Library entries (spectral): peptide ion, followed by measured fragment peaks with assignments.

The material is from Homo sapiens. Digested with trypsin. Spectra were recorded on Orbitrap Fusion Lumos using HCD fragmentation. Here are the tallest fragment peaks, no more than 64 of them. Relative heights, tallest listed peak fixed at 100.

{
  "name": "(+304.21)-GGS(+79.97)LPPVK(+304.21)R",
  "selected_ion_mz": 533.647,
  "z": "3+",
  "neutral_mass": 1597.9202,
  "mass": [157.061,167.081,175.119,181.580,203.066,230.170,233.180,255.145,272.172,287.187,305.214,373.219,388.288,419.257,442.288,450.801,451.320,486.303,488.279,500.988,506.289,506.992,522.269,573.367,583.356,584.358,590.395,601.362,619.373,636.397,639.356,653.380,661.899,664.908,670.411,670.910,672.415,672.917,679.416,679.915,680.372,681.375,681.922,682.924,694.403,740.457,766.464,786.515,803.542,883.568,900.594,1161.653,1163.652,1178.677,1180.674,1182.678,1184.697,1186.698,1188.702,1190.714,1192.711,1198.684,1209.672,1216.698],
  "int": [9,9,43,22,9,16,11,11,15,18,20,9,10,10,12,36,18,12,46,100,10,30,9,29,17,27,10,60,10,9,15,16,11,9,43,81,37,38,15,18,14,32,12,13,13,11,18,15,15,13,31,9,10,41,61,10,15,23,35,28,47,11,12,10],
  "label": ["","","y1","","","","","","","","intact tag","","","b2","y5-NH3++","y5++","","","b3-H3PO4","precursor-H3PO4+++","","","","","","","y2-NH3","b4-H3PO4","","","","","","","","","","","","","","","","","","","","y4-NH3","y4","y5-NH3","y5","","y7-NH3","","y7","","","","","","","","",""]
}
Confidence in the match: 99%

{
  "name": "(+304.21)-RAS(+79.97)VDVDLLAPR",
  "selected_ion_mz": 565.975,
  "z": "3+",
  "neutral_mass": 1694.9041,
  "mass": [141.102,169.061,169.097,170.045,175.119,187.071,201.087,227.103,230.170,231.162,240.134,252.683,255.145,272.172,298.104,298.140,301.191,301.677,305.215,326.183,328.214,336.728,337.196,343.209,350.725,355.162,401.717,408.239,417.244,434.257,451.320,456.293,457.227,477.299,505.295,515.286,524.292,527.313,533.317,539.320,564.275,569.377,571.828,602.348,628.371,645.389,673.384,684.404,718.903,719.402,720.909,721.913,730.918,774.432,783.472,798.443,802.427,859.448,898.499,988.490,997.567,1029.565,1066.589,1137.626],
  "int": [8,5,11,7,12,23,5,5,5,13,6,7,31,14,8,12,35,18,7,8,14,12,7,11,7,6,8,27,11,23,11,15,7,6,100,36,9,6,49,24,11,55,14,6,8,11,71,20,13,15,12,15,5,6,30,7,29,32,16,8,8,5,11,10],
  "label": ["internal-AP-CO","","internal-AP","","y1","","","","","b1++","","","y2-NH3","y2","","","b3-H3PO4++","","intact tag","y3-NH3","","","","y3","b4-H3PO4++","","","b5-H3PO4++","","","","y4","b5++","","","b7-H3PO4++","","","precursor-H3PO4+++","","b7++","y5","b8-H3PO4++","","b9-H3PO4++","","","y6","","","","","","","y7","","","","y8","","y9","b7-H3PO4","y10-H3PO4","y11-H3PO4"]
}
Confidence in the match: 99%